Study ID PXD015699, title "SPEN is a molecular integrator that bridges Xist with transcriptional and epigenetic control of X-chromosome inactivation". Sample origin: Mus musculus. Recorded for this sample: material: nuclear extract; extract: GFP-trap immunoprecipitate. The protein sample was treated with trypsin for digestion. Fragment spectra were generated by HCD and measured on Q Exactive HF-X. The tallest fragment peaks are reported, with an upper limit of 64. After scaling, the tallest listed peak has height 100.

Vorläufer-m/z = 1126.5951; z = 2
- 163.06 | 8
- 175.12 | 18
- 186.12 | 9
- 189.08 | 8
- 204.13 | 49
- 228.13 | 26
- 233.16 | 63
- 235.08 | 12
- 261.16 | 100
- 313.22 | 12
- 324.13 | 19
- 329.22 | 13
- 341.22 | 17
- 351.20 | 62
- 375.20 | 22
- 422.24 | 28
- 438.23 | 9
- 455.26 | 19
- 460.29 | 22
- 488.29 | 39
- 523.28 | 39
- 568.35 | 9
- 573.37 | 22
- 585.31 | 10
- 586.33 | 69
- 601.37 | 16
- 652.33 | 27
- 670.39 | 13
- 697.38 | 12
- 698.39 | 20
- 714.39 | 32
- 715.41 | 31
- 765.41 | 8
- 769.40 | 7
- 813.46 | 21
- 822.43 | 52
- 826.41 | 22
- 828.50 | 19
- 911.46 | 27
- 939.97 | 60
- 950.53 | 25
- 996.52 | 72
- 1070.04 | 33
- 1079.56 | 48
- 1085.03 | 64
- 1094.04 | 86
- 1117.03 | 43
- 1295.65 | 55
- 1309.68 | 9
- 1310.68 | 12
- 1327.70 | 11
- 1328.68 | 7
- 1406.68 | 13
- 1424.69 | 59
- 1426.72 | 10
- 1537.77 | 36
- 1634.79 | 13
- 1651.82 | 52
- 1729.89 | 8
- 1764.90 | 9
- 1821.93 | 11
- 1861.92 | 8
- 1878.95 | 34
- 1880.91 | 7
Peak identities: 204.13 y2 +GK | 351.20 y3 +F | 1537.77 y14 | 769.40 y14 2+ | 1651.82 y15 +N | 826.41 y15 2+ | 1764.90 y16 +L | 1821.93 y17 +G | 911.46 y17 2+ | 1878.95 y18 +G | 939.97 y18 2+ | 996.52 y19 2+ +I | 261.16 b2 +LF | 488.29 b5 +IGG | 601.37 b6 +L | 715.41 b7 +N | 186.12 y2-H2O | 1634.79 y15-NH3 | 1861.92 y18-NH3 | 698.39 b7-NH3 | 233.16 a2 | 460.29 a5 | 573.37 a6 | 228.13 int(LN) | 313.22 int(KAL) | 341.22 int(IGGL) | 375.20 int(FIGG)
Peptide: LFIGGLNTETN[Deamidated]EKALEAVFGK - 70%; alternatively something else - 30%
Precursor neutral mass: 2251.176 Da